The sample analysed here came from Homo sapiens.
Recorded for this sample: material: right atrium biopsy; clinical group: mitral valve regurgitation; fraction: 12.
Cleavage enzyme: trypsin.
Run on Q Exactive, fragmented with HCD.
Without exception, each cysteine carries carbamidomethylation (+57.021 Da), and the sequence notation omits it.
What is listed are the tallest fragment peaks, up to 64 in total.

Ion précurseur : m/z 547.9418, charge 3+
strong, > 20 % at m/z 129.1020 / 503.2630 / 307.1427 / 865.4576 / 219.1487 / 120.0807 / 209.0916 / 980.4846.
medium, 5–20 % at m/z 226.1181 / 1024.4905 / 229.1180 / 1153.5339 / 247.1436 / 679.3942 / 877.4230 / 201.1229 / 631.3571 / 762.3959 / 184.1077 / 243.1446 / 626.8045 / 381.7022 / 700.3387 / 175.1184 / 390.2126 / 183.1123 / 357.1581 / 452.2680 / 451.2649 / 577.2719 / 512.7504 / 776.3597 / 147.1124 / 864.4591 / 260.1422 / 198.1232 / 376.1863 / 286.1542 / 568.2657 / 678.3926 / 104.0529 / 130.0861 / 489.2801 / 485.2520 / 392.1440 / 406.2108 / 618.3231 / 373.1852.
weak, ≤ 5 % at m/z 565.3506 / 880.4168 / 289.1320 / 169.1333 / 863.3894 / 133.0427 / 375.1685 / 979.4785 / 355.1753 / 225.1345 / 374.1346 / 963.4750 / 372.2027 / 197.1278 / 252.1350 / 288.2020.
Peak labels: 147.1124 (y1), 307.1427 (y2), 406.2108 (y3), 503.2630 (y4), 252.1350 (y4++), 631.3571 (y5), 762.3959 (y6), 381.7022 (y6++), 877.4230 (y7), 1024.4905 (y8), 512.7504 (y8++), 1153.5339 (y9), 577.2719 (y9++), 626.8045 (y10++), 700.3387 (y11++), 243.1446 (b2), 390.2126 (b3), 489.2801 (b4), 618.3231 (b5), 880.4168 (b7), 129.1020 (y1-H2O), 130.0861 (y1-NH3), 289.1320 (y2-H2O), 485.2520 (y4-H2O), 568.2657 (y9-H2O++), 225.1345 (b2-H2O), 226.1181 (b2-NH3), 372.2027 (b3-H2O), 373.1852 (b3-NH3), 863.3894 (b7-NH3), 169.1333 (internal-PV-CO), 197.1278 (internal-PV), 219.1487 (internal-FV-CO), 247.1436 (internal-FV), 260.1422 (internal-MK), 357.1581 (internal-PVC), 374.1346 (internal-EFD-H2O), 375.1685 (internal-DMK), 376.1863 (internal-FVE), 392.1440 (internal-EFD), 104.0529 (imm(M)), 120.0807 (imm(F)), 133.0427 (imm(C(cam)))
Peptide candidates:
1. NKFVEFDMKPVCK 0.99
Formula: C74H116N18O20S2 | Error: -1.2 ppm | Matched intensity: 71% | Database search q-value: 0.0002 | Residues whose order the peaks leave open: N1-K2
Probably co-isolated: LDGENIYIR [z=2] - 175.1184 (y1), 229.1180 (b2), 288.2020 (y2), 451.2649 (y3), 678.3926 (y5), 864.4591 (y7), 979.4785 (y8)